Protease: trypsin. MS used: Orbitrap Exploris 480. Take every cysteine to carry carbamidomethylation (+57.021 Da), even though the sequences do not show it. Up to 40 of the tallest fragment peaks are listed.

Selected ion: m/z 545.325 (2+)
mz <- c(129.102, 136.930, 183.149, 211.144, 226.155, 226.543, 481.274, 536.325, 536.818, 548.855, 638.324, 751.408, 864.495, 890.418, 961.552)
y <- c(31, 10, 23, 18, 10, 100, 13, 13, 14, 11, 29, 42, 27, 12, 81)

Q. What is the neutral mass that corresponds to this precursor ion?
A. 1088.635 Da = 2 × (m/z − 1.00728).

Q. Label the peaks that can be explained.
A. [(961.552, "y8"), (751.408, "y6"), (638.324, "y5"), (864.495, "y7"), (183.149, "internal PI-CO"), (211.144, "internal PI"), (536.818, "p-NH3++"), (481.274, "y8++"), (536.325, "p-H2O++"), (226.155, "b2")]

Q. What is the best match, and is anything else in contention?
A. KPIISNVYR
Estimated probability: 0.99

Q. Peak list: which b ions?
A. b2.

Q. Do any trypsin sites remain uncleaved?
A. No site was missed.

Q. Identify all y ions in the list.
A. y5, y6, y7 and y8.